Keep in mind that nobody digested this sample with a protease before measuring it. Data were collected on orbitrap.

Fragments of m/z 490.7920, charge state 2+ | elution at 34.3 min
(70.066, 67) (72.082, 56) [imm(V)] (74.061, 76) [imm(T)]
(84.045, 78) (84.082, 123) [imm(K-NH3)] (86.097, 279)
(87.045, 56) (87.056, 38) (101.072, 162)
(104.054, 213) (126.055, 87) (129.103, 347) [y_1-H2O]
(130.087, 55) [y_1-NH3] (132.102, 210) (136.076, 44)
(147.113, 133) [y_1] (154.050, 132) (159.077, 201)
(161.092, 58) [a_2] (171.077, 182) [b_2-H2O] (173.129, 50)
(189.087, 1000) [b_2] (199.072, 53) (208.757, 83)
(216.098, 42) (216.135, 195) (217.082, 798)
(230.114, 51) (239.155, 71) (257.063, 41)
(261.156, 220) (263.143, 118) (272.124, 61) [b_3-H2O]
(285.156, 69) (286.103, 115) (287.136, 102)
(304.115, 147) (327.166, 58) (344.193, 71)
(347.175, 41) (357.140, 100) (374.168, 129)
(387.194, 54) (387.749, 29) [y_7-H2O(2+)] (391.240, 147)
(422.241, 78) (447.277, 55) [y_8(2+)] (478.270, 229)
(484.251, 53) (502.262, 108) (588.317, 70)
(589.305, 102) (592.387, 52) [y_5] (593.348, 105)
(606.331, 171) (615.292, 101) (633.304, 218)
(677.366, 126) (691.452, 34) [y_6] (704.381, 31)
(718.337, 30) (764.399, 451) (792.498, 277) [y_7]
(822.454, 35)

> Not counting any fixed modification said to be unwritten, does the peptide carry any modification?
No, there is none to report.

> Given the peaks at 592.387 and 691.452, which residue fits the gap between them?
Subtraction gives 99.065, which matches the residue mass of valine (V) (99.068).

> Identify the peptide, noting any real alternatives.
STTVKVFAK
How sure: near certain, 99%
Alternatives: -
Likely also present: SESAQSKML (2+, m/z 490.74): 132.102: y_1; 217.082: b_2; 263.143: y_2; 304.115: b_3; 391.240: y_3; 478.270: y_4; 606.331: y_5; 677.366: y_6; 718.337: b_7; 764.399: y_7